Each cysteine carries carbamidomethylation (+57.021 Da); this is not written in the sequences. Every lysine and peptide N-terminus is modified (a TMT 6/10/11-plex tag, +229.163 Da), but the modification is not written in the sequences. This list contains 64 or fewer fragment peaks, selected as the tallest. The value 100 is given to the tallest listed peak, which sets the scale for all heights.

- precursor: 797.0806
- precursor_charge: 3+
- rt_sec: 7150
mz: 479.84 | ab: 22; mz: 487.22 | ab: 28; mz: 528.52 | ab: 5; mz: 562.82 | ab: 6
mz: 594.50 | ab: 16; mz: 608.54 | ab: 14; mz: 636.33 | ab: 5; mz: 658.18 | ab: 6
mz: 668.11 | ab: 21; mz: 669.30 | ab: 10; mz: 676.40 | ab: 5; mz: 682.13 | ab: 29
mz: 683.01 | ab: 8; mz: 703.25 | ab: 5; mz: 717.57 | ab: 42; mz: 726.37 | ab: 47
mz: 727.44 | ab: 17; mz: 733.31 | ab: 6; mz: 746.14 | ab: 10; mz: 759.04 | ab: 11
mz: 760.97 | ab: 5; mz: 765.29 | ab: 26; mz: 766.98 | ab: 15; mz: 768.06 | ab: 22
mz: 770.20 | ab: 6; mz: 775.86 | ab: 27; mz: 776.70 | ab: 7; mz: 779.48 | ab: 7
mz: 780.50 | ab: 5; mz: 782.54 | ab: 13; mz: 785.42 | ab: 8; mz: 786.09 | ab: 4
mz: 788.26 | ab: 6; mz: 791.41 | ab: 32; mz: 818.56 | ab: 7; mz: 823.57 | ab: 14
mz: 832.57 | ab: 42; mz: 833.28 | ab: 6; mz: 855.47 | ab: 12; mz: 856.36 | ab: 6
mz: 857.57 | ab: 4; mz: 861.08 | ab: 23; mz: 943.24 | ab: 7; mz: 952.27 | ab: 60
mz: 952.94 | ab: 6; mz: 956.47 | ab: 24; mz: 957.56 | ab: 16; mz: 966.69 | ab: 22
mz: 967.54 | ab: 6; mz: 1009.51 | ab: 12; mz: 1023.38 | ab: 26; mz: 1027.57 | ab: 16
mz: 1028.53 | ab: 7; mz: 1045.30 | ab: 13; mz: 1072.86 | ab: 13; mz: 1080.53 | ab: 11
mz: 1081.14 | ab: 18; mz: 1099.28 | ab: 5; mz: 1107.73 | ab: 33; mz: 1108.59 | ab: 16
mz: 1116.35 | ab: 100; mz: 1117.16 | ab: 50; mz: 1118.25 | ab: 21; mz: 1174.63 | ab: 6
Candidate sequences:
1. AADKD(-h2o)NCFATEGPNLVAR: 0.80
2. AAD(-h2o)KDNCFATEGPNLVAR: 0.05
3. something else: 0.15
These differ only in where the modification sits.
Observed mass: 2388.220 Da
Fragment annotation for the leading candidate: y(7) (726.37), y(8) (855.47), y(9) (956.47), y(10) (1027.57), y(11) (1174.63), y(12)^2 (668.11), y(15)^2 (952.27), y(17)^2 (1045.30), b(3) (487.22), b(7)^2 (608.54), b(8)^2 (682.13), b(9)^2 (717.57), b(10)^2 (768.06), b(11)^2 (832.57), b(12)^2 (861.08), b(14)^2 (966.69), b(15)^2 (1023.38), b(16)^2 (1072.86), b(17)^2 (1107.73), b(10)-18^2 (759.04), b(11)-18^2 (823.57), precursor-18^3 (791.41), y(7) isotope (727.44), y(8) isotope (856.36), y(9) isotope (957.56), y(10) isotope (1028.53)

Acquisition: Sample species: Rattus norvegicus. Conditions of this sample: strain: Han Wistar (RjHan:WI); time: 12 weeks on diet; diet: CDAA and CSAA animals mixed in one TMT plex. Protease used: trypsin. Mass spectrometer: Orbitrap Fusion Lumos. Fragmentation method: CID. Fragment tolerance: 0.5 m/z.